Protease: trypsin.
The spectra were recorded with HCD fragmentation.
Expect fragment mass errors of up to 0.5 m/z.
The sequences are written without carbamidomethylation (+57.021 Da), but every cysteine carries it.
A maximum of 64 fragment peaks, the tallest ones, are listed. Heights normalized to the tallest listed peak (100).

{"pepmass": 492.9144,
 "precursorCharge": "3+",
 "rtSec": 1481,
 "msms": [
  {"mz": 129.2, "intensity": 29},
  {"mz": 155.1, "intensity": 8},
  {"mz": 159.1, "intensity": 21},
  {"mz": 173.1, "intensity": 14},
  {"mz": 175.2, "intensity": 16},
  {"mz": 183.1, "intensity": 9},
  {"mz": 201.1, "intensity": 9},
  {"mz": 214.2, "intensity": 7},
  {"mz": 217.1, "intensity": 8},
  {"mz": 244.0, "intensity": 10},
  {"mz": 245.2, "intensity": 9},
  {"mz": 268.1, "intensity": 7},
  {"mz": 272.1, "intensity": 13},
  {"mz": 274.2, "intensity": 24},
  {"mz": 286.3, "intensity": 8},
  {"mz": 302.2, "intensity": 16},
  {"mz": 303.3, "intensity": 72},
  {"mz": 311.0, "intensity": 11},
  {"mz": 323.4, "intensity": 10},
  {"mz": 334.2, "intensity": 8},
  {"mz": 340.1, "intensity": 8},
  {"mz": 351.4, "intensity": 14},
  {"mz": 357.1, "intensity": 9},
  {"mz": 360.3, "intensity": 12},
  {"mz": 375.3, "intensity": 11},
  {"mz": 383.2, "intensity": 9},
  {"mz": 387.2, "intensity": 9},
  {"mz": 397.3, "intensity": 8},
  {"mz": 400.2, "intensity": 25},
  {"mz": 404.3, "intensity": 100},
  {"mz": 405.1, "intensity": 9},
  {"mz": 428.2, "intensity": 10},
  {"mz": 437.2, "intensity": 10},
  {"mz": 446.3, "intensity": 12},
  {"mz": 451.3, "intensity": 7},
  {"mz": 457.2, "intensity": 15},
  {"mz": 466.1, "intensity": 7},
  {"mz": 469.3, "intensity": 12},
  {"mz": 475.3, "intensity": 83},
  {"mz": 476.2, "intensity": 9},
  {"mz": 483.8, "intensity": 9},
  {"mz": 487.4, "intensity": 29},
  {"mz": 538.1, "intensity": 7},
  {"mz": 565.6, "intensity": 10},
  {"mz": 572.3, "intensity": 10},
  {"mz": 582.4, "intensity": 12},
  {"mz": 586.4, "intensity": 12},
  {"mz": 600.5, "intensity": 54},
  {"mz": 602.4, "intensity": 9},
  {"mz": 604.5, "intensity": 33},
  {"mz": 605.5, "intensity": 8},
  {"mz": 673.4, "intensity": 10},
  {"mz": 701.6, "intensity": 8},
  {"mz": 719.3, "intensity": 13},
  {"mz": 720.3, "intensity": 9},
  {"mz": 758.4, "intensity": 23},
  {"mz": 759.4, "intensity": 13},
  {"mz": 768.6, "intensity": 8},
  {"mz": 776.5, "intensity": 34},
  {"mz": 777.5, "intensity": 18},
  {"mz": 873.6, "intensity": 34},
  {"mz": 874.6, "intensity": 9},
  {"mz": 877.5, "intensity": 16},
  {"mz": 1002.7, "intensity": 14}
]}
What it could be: {"KAAESLTGDEATGAR": "high, 99%"}
Theoretical neutral mass: 1475.7216 Da; Error: -0.2 ppm; Intensity explained: 63%; Bond coverage: 9 of 14; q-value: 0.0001; Measured neutral mass: 1475.721 Da
Annotated peaks: 404.3 is y4, 475.3 is y5, 303.3 is y3, 600.5 is b6, 776.5 is y8, 873.6 is b9, 604.5 is y6, 400.2 is b4, 758.4 is b8, 777.5 is y8 M+1, 877.5 is y9, 175.2 is y1, 351.4 is b7^2+ or y7-H2O^2+, 1002.7 is b10, 719.3 is y7, 759.4 is b8 M+1, 469.3 is b5-H2O, 586.4 is y6-H2O, 360.3 is y7^2+, 582.4 is b6-H2O, 437.2 is b9^2+, 405.1 is y4 M+1, 476.2 is y5 M+1, 183.1 is b2-NH3, 874.6 is b9 M+1, 387.2 is y4-NH3, 701.6 is b7, 605.5 is y6 M+1, 286.3 is y3-NH3